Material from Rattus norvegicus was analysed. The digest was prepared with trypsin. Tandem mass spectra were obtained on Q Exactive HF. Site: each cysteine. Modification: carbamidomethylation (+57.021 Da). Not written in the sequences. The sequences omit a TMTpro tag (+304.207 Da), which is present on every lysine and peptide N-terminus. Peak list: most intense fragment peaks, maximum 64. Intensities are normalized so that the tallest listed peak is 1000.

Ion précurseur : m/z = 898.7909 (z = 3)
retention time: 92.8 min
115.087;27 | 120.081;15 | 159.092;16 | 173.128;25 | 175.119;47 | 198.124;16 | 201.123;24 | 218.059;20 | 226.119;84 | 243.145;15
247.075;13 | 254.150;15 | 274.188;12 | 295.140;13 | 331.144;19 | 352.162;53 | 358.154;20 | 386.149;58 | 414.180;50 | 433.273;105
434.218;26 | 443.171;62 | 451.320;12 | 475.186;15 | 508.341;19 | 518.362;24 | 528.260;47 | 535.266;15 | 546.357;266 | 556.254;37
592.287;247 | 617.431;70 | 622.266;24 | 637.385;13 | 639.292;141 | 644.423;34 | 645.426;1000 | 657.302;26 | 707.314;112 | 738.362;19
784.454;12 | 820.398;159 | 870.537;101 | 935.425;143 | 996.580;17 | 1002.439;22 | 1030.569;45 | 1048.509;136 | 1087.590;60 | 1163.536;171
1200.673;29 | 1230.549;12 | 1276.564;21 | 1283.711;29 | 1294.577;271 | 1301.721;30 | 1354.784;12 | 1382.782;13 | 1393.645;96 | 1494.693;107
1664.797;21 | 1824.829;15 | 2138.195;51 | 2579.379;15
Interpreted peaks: {"175.119": "y1", "274.188": "y2", "434.218": "y3", "535.266": "y4", "592.287": "y5", "707.314": "y6", "820.398": "y7", "935.425": "y8", "1048.509": "y9", "1163.536": "y10", "1294.577": "y11", "1393.645": "y12", "1494.693": "y13", "1664.797": "y15", "1824.829": "y16", "433.273": "b1", "546.357": "b2", "645.426": "b3", "870.537": "b5", "1030.569": "b6", "1087.590": "b7", "1200.673": "b8", "1301.721": "b9", "1276.564": "y11-H2O", "1283.711": "b9-H2O", "1382.782": "b10-H2O", "518.362": "a2", "617.431": "a3", "173.128": "TV-CO internal", "198.124": "PQ-CO internal", "201.123": "TV internal", "218.059": "CG internal", "226.119": "PQ internal", "247.075": "MD internal", "331.144": "CGL internal", "386.149": "PQC internal", "443.171": "PQCG internal", "475.186": "MDLD internal", "556.254": "PQCGL internal", "657.302": "PQCGLT internal"}
Peptide candidates:
1. QLVPQCGLTVMDLDIDGTCVR (confidence 99%)
Intensity explained: 85%; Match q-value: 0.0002; Organism: Rattus norvegicus; Observed mass: 2693.351 Da